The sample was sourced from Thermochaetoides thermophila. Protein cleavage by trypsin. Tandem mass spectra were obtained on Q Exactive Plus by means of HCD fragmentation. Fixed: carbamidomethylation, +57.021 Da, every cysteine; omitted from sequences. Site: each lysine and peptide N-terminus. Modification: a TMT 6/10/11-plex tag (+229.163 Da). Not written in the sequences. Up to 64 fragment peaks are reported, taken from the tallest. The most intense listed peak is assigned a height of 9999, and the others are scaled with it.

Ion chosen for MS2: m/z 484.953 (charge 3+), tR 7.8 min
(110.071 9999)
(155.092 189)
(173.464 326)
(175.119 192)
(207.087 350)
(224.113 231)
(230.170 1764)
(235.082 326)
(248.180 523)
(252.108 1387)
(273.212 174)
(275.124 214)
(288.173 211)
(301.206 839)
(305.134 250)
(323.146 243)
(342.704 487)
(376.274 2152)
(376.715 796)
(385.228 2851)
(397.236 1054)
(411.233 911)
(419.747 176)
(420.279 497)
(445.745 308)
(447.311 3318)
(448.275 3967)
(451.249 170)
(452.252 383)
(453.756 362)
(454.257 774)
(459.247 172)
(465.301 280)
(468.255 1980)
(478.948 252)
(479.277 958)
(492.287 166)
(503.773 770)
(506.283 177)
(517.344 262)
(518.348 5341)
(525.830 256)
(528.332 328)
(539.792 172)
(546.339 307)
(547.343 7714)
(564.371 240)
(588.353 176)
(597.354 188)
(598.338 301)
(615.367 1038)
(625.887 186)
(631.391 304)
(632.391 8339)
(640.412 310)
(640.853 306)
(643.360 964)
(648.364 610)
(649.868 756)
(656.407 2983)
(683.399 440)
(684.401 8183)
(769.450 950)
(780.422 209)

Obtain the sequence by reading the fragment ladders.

The precursor has m/z 484.953 and charge 3+, which gives a neutral mass of 1451.837 Da.

y series from the C-terminal end, starting value H2O + H+ (19.018):
y1 376.274: +357.256 = K(+229.16)
y2 447.311: +71.037 = A
y3 518.348: +71.037 = A
y4 632.391: +114.043 = N
y5 769.450: +137.059 = H
What remains between the final y ion and the whole peptide (MH+)? 683.39 = a gap of unknown composition

The b ions, taken from the N-terminus, build up from a proton (1.007):
b1 301.206: +300.199 = A with the terminal +229.16
b2 448.275: +147.069 = F
b3 547.343: +99.068 = V
b4 684.401: +137.058 = H

Assigned peptide AFVHHNAAK, theoretical mass 1451.840 Da.

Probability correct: 0.99
Fragment assignments: H immonium 110.071; int HN-CO 224.113; intact tag 230.170; int HN 252.108; a(1) 273.212; int HH 275.124; b(1) 301.206; int HNA 323.146; b(4)++ 342.704; y(1) 376.274; y(5)-NH3++ 376.715; y(5)++ 385.228; b(5)++ 411.233; a(2) 420.279; y(2) 447.311; b(2) 448.275; y(6)++ 453.756; b(6)-H2O++ 459.247; b(6)++ 468.255; prec-H2O+++ 478.948; prec-NH3+++ 479.277; b(7)++ 503.773; y(3) 518.348; b(3) 547.343; y(4)-NH3 615.367; y(4) 632.391; a(4) 656.407; b(4) 684.401; y(5) 769.450